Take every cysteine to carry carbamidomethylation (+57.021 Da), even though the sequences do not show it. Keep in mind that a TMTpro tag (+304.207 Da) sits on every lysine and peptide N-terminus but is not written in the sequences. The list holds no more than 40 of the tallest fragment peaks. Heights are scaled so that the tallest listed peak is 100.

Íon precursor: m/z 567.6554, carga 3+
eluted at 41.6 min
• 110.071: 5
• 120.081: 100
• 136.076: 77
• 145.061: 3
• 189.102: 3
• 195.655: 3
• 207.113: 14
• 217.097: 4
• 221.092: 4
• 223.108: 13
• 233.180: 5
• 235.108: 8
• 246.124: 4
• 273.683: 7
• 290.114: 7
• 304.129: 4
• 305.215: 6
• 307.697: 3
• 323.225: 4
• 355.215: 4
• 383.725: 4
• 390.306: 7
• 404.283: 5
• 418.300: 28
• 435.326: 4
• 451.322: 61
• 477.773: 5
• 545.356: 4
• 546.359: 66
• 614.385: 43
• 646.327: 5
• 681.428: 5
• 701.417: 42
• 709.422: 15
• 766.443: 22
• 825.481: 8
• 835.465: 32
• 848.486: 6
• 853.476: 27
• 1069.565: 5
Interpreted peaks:
Imm-F	120.081
Imm-Y	136.076
internal-GS	145.061
internal-SF-CO	207.113
internal-SF-H2O	217.097
internal-YG	221.092
internal-SF	235.108
intact tag	305.215
y2++	307.697
a1	390.306
b1	418.300
y1	451.322
b2	546.359
y2	614.385
a3	681.428
y3	701.417
b3	709.422
b4	766.443
a5	825.481
b5-H2O	835.465
y4	848.486
b5	853.476
b7-H2O	1069.565
Proposed peptide: IQYGSFSYK, probability 99%
PTMs: only the fixed ones
Chemical formula: C68[13C]14H123N13[15N]4O21
Calculated mass: 1699.9431 Da
Precursor mass error: +0.8 ppm
Explained intensity: 87%
Species: Mus musculus
Order not shown by the fragments: none

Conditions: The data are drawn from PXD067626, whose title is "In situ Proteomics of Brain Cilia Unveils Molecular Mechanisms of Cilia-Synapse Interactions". Species sampled: Mus musculus. Sample details: extract: streptavidin-enriched biotinylated proteins; fraction: fraction 1. The protein sample was treated with trypsin for digestion. Fragmented using HCD.